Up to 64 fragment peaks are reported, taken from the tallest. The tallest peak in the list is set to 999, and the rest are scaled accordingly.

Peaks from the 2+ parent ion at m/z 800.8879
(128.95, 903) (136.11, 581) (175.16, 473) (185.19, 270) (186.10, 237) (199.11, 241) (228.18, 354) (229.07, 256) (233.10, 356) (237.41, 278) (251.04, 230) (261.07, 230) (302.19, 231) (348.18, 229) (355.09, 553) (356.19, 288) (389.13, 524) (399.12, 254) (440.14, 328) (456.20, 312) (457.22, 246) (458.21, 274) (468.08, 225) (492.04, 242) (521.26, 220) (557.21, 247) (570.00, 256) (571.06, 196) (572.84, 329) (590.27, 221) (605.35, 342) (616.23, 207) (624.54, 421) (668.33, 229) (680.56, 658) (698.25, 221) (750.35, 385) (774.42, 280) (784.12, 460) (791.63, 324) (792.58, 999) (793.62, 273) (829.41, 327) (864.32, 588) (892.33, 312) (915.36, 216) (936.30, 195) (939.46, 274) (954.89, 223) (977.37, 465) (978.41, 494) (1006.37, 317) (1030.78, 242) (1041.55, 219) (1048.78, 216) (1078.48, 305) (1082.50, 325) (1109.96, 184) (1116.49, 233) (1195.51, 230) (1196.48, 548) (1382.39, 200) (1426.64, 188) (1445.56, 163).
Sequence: (pyro)-QENIRINGCAIQCR
How sure: very strong, 99%
Chemical formula: C64H109N23O21S2; Calculated monoisotopic mass: 1599.7610 Da; Explained intensity: 24%; Bonds covered: 9 of 13; Order taken from the database: Q1-N3, G8-C9, Q12-C13
Assigned peaks: 175.16 is y1 | 590.27 is y5 | 750.35 is y7 | 864.32 is y8 | 977.37 is y9 | 355.09 is b3 | 468.08 is b4 | 1082.50 is b10 | 1195.51 is b11 | 1426.64 is b13 | 261.07 is y2-NH3 | 389.13 is y3-NH3 | 1116.49 is y10-NH3 | 791.63 is parent-H2O++

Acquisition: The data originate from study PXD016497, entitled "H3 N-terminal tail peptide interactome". Derived from Xenopus laevis. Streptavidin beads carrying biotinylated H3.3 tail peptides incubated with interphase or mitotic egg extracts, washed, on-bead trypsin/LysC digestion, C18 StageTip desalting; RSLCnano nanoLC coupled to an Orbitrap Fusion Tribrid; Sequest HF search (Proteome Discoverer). Sample conditions: material: egg extract; extract: biotinylated H3.3 N-terminal tail peptide pull-down, streptavidin beads. Enzyme: trypsin. Fragmentation was done with HCD. The fragment scans are low resolution (about ±0.5 m/z).